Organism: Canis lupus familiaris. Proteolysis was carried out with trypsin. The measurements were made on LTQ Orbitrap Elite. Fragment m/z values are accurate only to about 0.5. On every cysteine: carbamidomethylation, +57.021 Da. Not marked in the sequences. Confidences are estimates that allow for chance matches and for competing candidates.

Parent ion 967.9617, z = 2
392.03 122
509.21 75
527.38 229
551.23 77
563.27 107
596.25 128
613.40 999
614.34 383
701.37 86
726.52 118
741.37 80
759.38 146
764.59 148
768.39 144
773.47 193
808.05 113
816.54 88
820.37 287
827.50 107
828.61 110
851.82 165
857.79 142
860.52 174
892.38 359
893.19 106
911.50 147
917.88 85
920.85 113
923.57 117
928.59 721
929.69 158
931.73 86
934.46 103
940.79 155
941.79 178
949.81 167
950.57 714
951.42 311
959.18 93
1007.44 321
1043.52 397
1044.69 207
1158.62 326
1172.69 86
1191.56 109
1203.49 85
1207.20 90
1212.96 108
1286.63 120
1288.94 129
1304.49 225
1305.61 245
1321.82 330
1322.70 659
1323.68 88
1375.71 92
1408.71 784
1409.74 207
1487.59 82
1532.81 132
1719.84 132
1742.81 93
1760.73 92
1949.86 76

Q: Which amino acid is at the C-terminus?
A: R, arginine.

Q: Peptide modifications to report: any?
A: No modification to report.

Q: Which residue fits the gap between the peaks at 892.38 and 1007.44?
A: That is a gap of 115.06, so it matches aspartate (D) (residue mass 115.03).

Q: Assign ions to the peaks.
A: 613.40 y5, 726.52 y6, 827.50 y7, 928.59 y8, 1043.52 y9, 1158.62 y10, 1321.82 y11, 1408.71 y12, 773.47 y13++, 1719.84 y15, 860.52 y15++, 527.38 b5, 892.38 b8, 1007.44 b9, 1322.70 b12, 1532.81 b14, 1760.73 b16, 911.50 y8-NH3, 764.59 y13-H2O++, 808.05 y14-H2O++, 509.21 b5-H2O, 596.25 b6-H2O, 759.38 b7-H2O, 1191.56 b11-H2O, 1304.49 b12-H2O, 1305.61 b12-NH3, 1742.81 b16-H2O, 959.18 precursor-H2O++, 893.19 b8 M+1, 929.69 y8 M+1, 1044.69 y9 M+1, 1323.68 b12 M+1, 1409.74 y12 M+1

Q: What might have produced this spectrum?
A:
#1 SQSSHSYDDTTLPLIDR (prob. 99%)